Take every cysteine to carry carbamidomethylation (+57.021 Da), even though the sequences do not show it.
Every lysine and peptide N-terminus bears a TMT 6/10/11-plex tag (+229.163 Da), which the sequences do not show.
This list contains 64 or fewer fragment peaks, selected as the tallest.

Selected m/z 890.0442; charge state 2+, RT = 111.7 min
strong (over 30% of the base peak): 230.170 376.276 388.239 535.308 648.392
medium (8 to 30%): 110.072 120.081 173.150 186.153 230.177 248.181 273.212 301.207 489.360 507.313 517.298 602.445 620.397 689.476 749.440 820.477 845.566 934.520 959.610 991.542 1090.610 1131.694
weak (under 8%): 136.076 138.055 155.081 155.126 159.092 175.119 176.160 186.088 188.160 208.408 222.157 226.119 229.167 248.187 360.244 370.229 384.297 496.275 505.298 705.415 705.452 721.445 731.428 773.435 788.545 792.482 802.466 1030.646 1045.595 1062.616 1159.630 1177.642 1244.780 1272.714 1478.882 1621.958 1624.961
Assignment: ASFITANGVSLLK, probability 0.99
Modifications: only the fixed ones
Calculated monoisotopic mass: 1778.0708 Da
Precursor mass error: +1.7 ppm
Protein match: Protein unc-45 homolog A (UNC45A, Q9H3U1)
Location: 471-483
Neutral mass: 1778.074 Da
Interpreted peaks: imm(F) = 120.081; int. AN = 186.088; cleaved tag = 230.170; a1 = 273.212; b1 = 301.207; a2 = 360.244; b2-H2O = 370.229; y1 = 376.276; b2 = 388.239; y2 = 489.360; a3 = 507.313; b3-H2O = 517.298; b3 = 535.308; y3 = 602.445; a4 = 620.397; b4 = 648.392; y4 = 689.476; a5 = 721.445; b5-H2O = 731.428; b5 = 749.440; y5 = 788.545; a6 = 792.482; b6-H2O = 802.466; b6 = 820.477; y6 = 845.566; b7 = 934.520; y7 = 959.610; b8 = 991.542; y8 = 1030.646; a9 = 1062.616; b9 = 1090.610; y9 = 1131.694; b10-H2O = 1159.630; b10 = 1177.642; y10 = 1244.780; b11-H2O = 1272.714; y12 = 1478.882

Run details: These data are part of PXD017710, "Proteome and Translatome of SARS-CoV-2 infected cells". The sample was prepared from Homo sapiens. Sample conditions: run type: fraction series; material: cells; fraction: 8. The sample was digested using trypsin. Run on Q Exactive HF, fragmented with HCD.